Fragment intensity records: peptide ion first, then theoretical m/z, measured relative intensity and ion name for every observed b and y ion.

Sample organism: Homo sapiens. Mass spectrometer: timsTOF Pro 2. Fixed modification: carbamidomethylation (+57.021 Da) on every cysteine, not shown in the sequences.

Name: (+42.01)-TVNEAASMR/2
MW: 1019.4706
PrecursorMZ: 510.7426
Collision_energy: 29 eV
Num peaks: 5
306.159 75 y2
393.191 70 y3
486.219 98 b4
664.308 71 y6
778.351 100 y7

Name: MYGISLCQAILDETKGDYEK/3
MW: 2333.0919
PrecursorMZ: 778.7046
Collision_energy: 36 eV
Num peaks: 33
276.155 72 y2
295.111 100 b2
352.133 62 b3
439.219 53 y3
465.217 49 b4
485.230 42 y8^2
552.249 32 b5
599.285 9 y10^2
611.267 68 y5
655.827 11 y11^2
665.333 14 b6
691.346 33 y12^2
739.362 23 y6
755.375 59 y13^2
825.363 31 b7
835.391 56 y14^2
840.410 38 y7
890.934 23 b16^2
891.933 46 y15^2
935.449 58 y16^2
969.452 10 y8
991.991 93 y17^2
1020.501 58 y18^2
1024.459 22 b9
1084.479 40 y9
1102.033 40 y19^2
1197.563 38 y10
1310.647 56 y11
1365.654 10 b12
1381.685 38 y12
1494.697 9 b13
1509.743 21 y13
1669.774 21 y14

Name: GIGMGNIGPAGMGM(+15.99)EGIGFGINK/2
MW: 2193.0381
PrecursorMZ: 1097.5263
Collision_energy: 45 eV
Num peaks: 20
261.156 53 y2
374.240 40 y3
431.261 14 y4
530.239 34 b6
578.330 49 y5
635.351 83 y6
643.323 56 b7
700.345 63 b8
748.435 14 y7
805.457 100 y8
868.435 16 b10
925.456 16 b11
1056.496 14 b12
1081.535 30 y10
1113.518 43 b13
1138.556 29 y11
1326.618 36 y13
1494.708 34 y15
1551.729 31 y16
1559.702 73 b17

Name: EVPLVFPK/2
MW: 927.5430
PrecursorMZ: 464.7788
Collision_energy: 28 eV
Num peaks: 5
244.166 100 y2
391.234 97 y3
490.302 52 y4
603.386 72 y5
700.439 46 y6

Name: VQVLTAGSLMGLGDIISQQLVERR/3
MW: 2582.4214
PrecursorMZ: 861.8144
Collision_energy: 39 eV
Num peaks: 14
228.134 74 b2
327.203 100 b3
612.372 88 b6
669.393 14 b7
756.425 31 b8
792.447 13 y14^2
857.967 29 y15^2
914.509 43 y16^2
958.025 43 y17^2
986.536 13 y18^2
1022.054 45 y19^2
1072.578 71 y20^2
1129.120 78 y21^2
1178.655 51 y22^2

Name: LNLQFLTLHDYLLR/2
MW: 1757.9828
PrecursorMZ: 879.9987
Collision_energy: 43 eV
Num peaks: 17
228.134 59 b2
288.203 65 y2
341.218 75 b3
401.287 42 y3
469.277 49 b4
564.350 100 y4
616.345 38 b5
679.377 29 y5
729.429 49 b6
816.436 74 y6
929.520 60 y7
1030.568 80 y8
1143.652 62 y9
1195.647 23 b10
1290.720 46 y10
1418.779 22 y11
1531.863 10 y12

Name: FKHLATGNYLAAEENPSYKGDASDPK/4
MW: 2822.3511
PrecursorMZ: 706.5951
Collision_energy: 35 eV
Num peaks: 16
446.225 38 y4
516.767 100 b9^2
517.262 17 y5
573.309 92 b10^2
597.351 65 b5
608.827 32 b11^2
639.802 42 y12^2
768.844 83 y14^2
773.388 18 b14^2
839.881 35 y16^2
869.463 24 b8
1032.526 41 b9
1145.610 58 b10
1164.553 17 y11
1216.647 59 b11
1659.812 18 b15

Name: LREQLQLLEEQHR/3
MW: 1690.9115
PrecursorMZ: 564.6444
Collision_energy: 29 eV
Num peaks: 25
264.150 16 b4^2
270.192 7 b2
285.143 4 y4^2
312.178 18 y2
320.692 23 b5^2
349.664 5 y5^2
384.722 19 b6^2
399.235 4 b3
406.206 27 y6^2
440.236 17 y3
441.264 16 b7^2
462.749 14 y7^2
497.806 3 b8^2
526.778 11 y8^2
527.294 57 b4
569.279 63 y4
640.378 47 b5
698.322 100 y5
768.436 44 b6
811.406 69 y6
881.520 24 b7
924.490 37 y7
994.604 13 b8
1052.548 5 y8
1123.647 5 b9

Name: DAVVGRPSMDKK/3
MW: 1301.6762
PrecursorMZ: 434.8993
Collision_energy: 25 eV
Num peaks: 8
275.208 35 y2
286.140 8 b3
459.745 89 y8^2
509.279 100 y9^2
558.813 60 y10^2
594.332 29 y11^2
608.307 18 y5
918.483 18 y8

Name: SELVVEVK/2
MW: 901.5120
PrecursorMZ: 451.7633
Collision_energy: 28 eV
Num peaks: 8
217.082 62 b2
246.181 14 y2
330.166 31 b3
375.224 52 y3
474.292 100 y4
573.361 70 y5
686.445 46 y6
815.487 46 y7

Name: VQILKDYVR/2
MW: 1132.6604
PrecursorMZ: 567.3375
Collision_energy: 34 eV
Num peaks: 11
228.134 29 b2
274.187 66 y2
341.218 21 b3
437.251 100 y3
552.278 74 y4
680.373 70 y5
697.424 31 b6
793.457 52 y6
860.488 42 b7
906.541 65 y7
1034.599 9 y8

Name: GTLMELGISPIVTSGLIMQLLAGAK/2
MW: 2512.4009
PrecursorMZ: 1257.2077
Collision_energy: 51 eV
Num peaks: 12
346.208 100 y4
572.377 14 y6
645.328 64 b6
702.349 54 b7
815.433 30 b8
831.476 61 y8
902.465 37 b9
1114.665 81 y11
1211.670 14 b12
1611.950 29 y16
1682.940 14 b17
1698.982 84 y17